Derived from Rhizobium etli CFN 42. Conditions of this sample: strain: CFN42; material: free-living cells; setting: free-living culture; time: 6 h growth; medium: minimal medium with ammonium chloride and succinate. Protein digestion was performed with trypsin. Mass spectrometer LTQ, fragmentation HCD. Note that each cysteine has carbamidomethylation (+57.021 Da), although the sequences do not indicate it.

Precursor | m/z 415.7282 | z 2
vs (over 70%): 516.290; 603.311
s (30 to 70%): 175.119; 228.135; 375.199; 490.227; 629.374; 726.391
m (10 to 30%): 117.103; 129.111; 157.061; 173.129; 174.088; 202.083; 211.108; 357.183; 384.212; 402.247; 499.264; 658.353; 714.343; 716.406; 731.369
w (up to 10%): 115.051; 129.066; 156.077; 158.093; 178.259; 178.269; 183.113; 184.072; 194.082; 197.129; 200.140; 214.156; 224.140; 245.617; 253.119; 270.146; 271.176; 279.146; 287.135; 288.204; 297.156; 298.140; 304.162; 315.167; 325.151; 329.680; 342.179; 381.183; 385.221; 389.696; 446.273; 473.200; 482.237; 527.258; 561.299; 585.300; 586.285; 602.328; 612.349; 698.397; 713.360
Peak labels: 175.119 is y1; 288.204 is y2; 402.247 is y3; 516.290 is y4; 629.374 is y5; 716.406 is y6; 202.083 is b2; 315.167 is b3; 158.093 is y1-NH3; 271.176 is y2-NH3; 385.221 is y3-NH3; 499.264 is y4-NH3; 612.349 is y5-NH3; 698.397 is y6-H2O; 184.072 is b2-H2O; 297.156 is b3-H2O; 298.140 is b3-NH3; 174.088 is a2; 342.179 is internal LNN
Peptide matches:
1) NSLNNLR: 99%
Chemical formula: C33H59N13O12; Theoretical neutral mass: 829.4406 Da; Error: +1.5 ppm; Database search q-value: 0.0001; Source protein: Carbonic anhydrase (cynT, Q2K2U0); Measured neutral mass: 829.442 Da; Residues the ladder does not order: none